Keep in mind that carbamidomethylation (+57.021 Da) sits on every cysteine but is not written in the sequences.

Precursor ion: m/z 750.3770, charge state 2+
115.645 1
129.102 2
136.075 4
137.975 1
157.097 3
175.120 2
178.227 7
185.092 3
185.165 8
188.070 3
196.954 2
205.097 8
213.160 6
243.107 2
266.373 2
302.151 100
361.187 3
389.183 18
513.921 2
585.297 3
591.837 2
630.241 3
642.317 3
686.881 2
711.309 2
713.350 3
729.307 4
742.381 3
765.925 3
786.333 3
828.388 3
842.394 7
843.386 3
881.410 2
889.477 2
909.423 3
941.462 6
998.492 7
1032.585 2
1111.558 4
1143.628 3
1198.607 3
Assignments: 205.097 [y1] | 302.151 [y2] | 389.183 [y3] | 213.160 [b2] | 642.317 [b6] | 713.350 [b7] | 842.394 [b8] | 941.462 [b9] | 998.492 [b10] | 1111.558 [b11] | 1198.607 [b12] | 185.165 [a2] | 129.102 [int VG-CO] | 157.097 [int VG] | 185.092 [int SP]
Potential peptides:
- IVEGQDAEVGLSPW (confident)
Modified residues: none; Elemental formula: C67H102N16O23; Calculated monoisotopic mass: 1498.7304 Da; Share of listed intensity explained: 72%; Observed mass: 1498.739 Da; Residues whose order the peaks leave open: I1-V2, E3-D6

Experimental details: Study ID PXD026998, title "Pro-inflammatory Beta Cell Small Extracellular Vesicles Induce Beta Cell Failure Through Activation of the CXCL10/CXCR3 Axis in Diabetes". The biological material was derived from Mus musculus. Conditions of this sample: strain: MIN6; material: small extracellular vesicles from beta cells. Cleavage enzyme: trypsin. Fragmentation: HCD; instrument: Orbitrap Fusion Lumos.